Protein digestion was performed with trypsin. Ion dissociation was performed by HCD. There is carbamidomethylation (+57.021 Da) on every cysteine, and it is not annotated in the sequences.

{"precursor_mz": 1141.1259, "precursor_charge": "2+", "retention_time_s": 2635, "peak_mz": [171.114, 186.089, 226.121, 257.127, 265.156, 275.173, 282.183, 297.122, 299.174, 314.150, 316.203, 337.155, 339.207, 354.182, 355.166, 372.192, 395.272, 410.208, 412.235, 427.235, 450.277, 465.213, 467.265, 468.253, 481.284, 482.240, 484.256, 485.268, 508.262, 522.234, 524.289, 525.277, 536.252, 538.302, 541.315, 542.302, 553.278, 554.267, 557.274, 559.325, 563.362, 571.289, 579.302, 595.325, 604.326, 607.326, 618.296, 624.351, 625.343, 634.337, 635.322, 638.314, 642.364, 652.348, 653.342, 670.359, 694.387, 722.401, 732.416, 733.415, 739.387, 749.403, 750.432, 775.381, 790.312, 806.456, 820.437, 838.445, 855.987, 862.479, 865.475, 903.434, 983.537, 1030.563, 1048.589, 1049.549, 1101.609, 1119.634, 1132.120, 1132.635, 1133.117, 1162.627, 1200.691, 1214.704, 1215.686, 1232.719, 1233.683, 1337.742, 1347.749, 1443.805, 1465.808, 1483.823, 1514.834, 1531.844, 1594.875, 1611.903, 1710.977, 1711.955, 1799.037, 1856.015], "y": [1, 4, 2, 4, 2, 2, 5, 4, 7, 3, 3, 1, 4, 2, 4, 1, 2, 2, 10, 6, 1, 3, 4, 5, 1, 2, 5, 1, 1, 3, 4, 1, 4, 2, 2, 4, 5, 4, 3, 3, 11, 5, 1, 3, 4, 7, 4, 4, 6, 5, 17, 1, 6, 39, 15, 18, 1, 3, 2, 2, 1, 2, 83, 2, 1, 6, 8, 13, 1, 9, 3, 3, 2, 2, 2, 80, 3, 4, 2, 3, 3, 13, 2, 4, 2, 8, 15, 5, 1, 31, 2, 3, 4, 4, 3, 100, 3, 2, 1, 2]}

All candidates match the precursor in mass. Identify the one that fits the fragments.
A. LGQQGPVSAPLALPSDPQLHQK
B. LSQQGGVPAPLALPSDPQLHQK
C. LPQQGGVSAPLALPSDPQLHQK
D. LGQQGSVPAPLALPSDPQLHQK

Result: D, LGQQGSVPAPLALPSDPQLHQK. Count of matched b and y ions: 17 for A, 19 for B, 16 for C and 23 for D.

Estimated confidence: 99%
Peak assignments:
171.11	b2
186.09	internal-GQ
226.12	internal-PQ
257.13	internal-QQ
275.17	y2
282.18	internal-APL
299.17	b3
314.15	internal-GQQ
339.21	internal-PQL
372.19	internal-QGSV
395.27	internal-PLAL
410.21	b4-NH3
412.24	y3
427.24	b4
450.28	internal-PAPLA
484.26	b5
553.28	b6-H2O
554.27	b6-NH3
563.36	internal-PAPLAL
571.29	b6
604.33	internal-PQLHQ
642.36	a7
652.35	b7-H2O
670.36	b7
722.40	y13++
733.42	y6-NH3
749.40	b8-H2O
750.43	y6
806.46	y15++
820.44	b9-H2O
838.45	b9
855.99	y16++
983.54	y19-NH3++
1048.59	b11
1049.55	y9
1101.61	b12-H2O
1119.63	b12
1132.12	precursor-H2O++
1162.63	y10
1214.70	b13-H2O
1215.69	b13-NH3
1232.72	b13
1233.68	y11
1443.81	y13
1514.83	y14
1531.84	b16
1594.88	y15-NH3
1611.90	y15
1710.98	y16